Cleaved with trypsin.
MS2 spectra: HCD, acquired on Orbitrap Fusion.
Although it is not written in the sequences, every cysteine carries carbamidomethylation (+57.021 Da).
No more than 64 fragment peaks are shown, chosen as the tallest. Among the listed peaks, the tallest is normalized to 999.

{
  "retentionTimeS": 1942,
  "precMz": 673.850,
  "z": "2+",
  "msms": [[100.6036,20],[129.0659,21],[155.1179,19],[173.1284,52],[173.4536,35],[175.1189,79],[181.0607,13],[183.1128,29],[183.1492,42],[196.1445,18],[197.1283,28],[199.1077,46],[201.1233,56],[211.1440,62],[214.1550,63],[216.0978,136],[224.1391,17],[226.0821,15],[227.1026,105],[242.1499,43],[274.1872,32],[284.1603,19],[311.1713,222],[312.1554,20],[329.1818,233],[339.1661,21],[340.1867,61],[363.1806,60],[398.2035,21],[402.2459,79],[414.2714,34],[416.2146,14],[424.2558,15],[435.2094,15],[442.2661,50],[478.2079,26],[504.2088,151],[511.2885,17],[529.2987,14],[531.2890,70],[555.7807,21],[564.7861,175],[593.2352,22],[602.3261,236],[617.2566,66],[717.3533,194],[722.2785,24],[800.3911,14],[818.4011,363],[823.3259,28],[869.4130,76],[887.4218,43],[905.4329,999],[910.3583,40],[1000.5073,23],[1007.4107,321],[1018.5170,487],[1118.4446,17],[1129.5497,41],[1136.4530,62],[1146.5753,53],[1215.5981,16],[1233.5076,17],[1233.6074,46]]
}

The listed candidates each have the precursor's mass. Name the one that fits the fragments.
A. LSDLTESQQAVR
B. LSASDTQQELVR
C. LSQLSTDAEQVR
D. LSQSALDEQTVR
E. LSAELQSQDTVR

C, that is, LSQLSTDAEQVR. Per candidate, the matched b and y ions number 5 for A, 5 for B, 15 for C, 8 for D and 5 for E.

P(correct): 99%
Annotation: 905.4329 is y(8), 1018.5170 is y(9), 818.4011 is y(7), 602.3261 is y(5), 329.1818 is b(3), 311.1713 is b(3)-H2O, 717.3533 is y(6), 564.7861 is y(10)-H2O^2+, 216.0978 is int(SQ), 175.1189 is y(1), 402.2459 is y(3), 531.2890 is y(4), 214.1550 is int(QL-CO), 201.1233 is b(2), 1146.5753 is y(10), 173.1284 is a(2), 442.2661 is b(4), 1233.6074 is y(11), 242.1499 is int(QL), 887.4218 is y(8)-H2O, 1129.5497 is y(10)-NH3, 414.2714 is a(4), 274.1872 is y(2), 183.1128 is b(2)-H2O, 1000.5073 is y(9)-H2O, 312.1554 is b(3)-NH3, 511.2885 is b(5)-H2O, 1215.5981 is y(11)-H2O, 424.2558 is b(4)-H2O, 416.2146 is int(SQLS), 529.2987 is b(5), 800.3911 is y(7)-H2O
Further peaks fit a co-eluting peptide: LPEPSTEDDGMR/2 at m/z 673.80, with 211.1440 is b(2), 340.1867 is b(3), 363.1806 is y(3), 478.2079 is y(4), 593.2352 is y(5), 722.2785 is y(6), 823.3259 is y(7), 910.3583 is y(8), 1007.4107 is y(9), 1136.4530 is y(10), 1233.5076 is y(11)